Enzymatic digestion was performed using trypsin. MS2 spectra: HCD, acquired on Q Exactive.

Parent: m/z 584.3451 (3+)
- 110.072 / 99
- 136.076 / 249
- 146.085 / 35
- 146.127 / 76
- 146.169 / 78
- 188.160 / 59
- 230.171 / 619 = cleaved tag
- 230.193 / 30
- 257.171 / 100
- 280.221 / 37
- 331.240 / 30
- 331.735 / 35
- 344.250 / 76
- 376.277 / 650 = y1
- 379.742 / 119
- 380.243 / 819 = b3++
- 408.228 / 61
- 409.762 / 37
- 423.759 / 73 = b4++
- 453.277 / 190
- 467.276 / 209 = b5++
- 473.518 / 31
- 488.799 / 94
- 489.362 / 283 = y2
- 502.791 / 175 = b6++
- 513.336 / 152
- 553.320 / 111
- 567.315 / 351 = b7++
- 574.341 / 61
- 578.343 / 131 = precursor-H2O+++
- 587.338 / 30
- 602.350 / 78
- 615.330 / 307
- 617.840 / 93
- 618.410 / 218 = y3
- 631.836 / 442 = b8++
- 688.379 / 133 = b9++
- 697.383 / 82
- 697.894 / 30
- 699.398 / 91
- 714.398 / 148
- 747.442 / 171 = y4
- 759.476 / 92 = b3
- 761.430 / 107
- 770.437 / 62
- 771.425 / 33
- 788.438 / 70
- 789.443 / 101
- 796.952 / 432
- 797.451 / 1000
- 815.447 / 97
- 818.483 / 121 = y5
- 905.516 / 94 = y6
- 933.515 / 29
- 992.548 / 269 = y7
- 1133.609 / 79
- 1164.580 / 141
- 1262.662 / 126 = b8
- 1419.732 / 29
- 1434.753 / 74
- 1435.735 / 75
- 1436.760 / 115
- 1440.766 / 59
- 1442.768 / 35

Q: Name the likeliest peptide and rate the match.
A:
- (+229.16)-K(+229.16)GDSSAEELK(+229.16) | 99%

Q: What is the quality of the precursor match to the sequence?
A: Referenced to the computed m/z of 584.3433, the error is +3.1 ppm.